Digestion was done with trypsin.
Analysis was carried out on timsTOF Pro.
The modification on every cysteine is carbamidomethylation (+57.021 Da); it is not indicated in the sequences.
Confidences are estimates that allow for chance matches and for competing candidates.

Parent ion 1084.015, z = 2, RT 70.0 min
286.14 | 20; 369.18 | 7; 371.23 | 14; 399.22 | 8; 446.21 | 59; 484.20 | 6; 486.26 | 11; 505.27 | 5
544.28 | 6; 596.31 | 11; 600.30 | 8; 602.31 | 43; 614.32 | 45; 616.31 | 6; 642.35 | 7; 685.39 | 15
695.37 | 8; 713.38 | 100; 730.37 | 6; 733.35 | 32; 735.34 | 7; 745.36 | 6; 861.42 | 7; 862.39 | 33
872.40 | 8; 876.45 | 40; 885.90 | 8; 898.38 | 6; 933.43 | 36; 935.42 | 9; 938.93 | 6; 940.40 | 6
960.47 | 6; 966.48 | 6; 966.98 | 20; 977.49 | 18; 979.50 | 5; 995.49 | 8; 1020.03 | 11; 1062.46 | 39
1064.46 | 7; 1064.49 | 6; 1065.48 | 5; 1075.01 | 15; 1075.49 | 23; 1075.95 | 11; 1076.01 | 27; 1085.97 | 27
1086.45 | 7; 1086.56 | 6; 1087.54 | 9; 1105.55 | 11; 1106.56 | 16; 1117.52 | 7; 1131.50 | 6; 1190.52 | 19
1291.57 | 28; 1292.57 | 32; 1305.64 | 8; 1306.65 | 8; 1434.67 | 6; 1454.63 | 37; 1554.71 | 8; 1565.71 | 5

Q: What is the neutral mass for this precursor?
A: It comes to 2166.015 Da, via (m/z − 1.00728) × 2.

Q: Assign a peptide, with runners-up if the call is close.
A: VADISQVYTQEAEMRPLGC
Match probability: 99%

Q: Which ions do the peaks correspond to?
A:
  286.14 b3
  399.22 b4
  446.21 y4
  486.26 b5
  596.31 b6-H2O
  602.31 y5
  614.32 b6
  685.39 a7
  695.37 b7-H2O
  713.38 b7
  733.35 y6
  861.42 b15++
  862.39 y7
  876.45 b8
  933.43 y8
  960.47 b9-NH3
  966.48 b17++
  977.49 b9
  1062.46 y9
  1075.01 p-H2O++
  1075.49 p-NH3++
  1087.54 b10-H2O
  1105.55 b10
  1190.52 y10
  1291.57 y11
  1292.57 y11 M+1
  1305.64 b12
  1306.65 b12 M+1
  1434.67 b13
  1454.63 y12
  1565.71 b14